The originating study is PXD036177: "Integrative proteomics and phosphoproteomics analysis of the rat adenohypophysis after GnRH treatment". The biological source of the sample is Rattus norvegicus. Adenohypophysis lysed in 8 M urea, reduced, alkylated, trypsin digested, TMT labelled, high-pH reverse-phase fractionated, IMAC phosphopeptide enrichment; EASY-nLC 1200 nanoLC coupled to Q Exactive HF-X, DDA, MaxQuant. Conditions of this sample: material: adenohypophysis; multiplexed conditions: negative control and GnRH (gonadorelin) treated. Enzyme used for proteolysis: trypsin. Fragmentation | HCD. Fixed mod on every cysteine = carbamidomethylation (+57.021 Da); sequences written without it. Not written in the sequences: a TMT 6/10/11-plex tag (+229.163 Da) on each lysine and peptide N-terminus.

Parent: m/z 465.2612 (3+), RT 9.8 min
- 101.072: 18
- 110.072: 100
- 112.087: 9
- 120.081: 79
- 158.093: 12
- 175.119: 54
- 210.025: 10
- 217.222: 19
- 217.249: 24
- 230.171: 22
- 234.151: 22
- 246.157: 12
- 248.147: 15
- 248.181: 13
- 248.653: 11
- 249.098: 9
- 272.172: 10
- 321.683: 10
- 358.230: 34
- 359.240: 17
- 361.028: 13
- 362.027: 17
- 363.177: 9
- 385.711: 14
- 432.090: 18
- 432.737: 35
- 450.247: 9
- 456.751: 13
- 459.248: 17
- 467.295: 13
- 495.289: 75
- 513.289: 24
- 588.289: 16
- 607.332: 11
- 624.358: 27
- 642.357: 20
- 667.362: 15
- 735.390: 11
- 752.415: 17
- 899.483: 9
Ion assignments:
175.119 y1
246.157 y2
359.240 y3
248.653 y4++
624.358 y5
752.415 y6
899.483 y7
450.247 y7++
358.230 b1
495.289 b2
248.147 b2++
642.357 b3
321.683 b3++
385.711 b4++
158.093 y1-NH3
607.332 y5-NH3
735.390 y6-NH3
467.295 a2
101.072 Imm-Q
110.072 Imm-H
112.087 Imm-R-NH3
120.081 Imm-F
230.171 whole tag
Candidates:
#1 QHFQQHLAR [very strong, 99%]
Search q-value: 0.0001
Protein: Deubiquitinating protein VCPIP1 (Vcpip1, Q8CF97)
Location: 243-251
Organism: Rattus norvegicus
Looks chimeric with: EPGPGHEHFR, charge 3, m/z 464.57; its peaks: y3 459.248, b3 513.289, y4 588.289, b5 667.362